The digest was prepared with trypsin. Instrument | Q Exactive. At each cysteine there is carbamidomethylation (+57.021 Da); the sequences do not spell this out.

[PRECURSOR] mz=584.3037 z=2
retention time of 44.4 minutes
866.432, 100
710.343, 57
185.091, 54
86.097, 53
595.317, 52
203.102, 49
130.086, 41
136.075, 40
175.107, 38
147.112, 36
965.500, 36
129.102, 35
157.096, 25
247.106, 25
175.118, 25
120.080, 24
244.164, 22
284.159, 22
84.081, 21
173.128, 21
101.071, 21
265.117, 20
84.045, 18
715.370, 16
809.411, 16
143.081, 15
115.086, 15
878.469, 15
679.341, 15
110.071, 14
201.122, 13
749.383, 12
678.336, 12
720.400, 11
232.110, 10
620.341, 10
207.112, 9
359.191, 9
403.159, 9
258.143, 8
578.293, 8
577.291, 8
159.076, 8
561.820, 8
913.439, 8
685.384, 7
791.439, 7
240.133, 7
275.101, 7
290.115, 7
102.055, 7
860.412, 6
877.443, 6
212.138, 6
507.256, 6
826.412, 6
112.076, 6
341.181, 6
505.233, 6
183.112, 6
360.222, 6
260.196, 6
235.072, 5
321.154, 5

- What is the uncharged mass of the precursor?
  That works out to 1166.593 Da: (m/z − 1.00728) × 2.

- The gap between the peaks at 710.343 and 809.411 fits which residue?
  Peak-to-peak difference 99.068; matches valine (V), residue mass 99.068.

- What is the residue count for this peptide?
  11 residues long.

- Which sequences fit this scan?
  - TTVGVDGTVYR - 0.99

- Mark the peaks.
  866.43 → y(8)
710.34 → y(6)
185.09 → b(2)-H2O
595.32 → y(5)
203.10 → b(2)
136.08 → immonium Y
175.11 → a(2)
965.50 → y(9)
129.10 → VG-CO internal
157.10 → VG internal
175.12 → y(1)
284.16 → b(3)-H2O
173.13 → TV-CO internal
809.41 → y(7)
201.12 → TV internal
359.19 → b(4)
258.14 → TVG internal
578.29 → y(5)-NH3
159.08 → GT internal
240.13 → TVG-H2O internal
341.18 → b(4)-H2O
183.11 → TV-H2O internal
321.15 → y(2)-NH3
Probable second peptide in the scan: EYQELM[Oxidation]NVK, charge 2, m/z 585.28; its peaks: y(1) 147.11, y(3) 360.22, y(4) 507.26, y(5) 620.34, y(6) 749.38, y(7) 877.44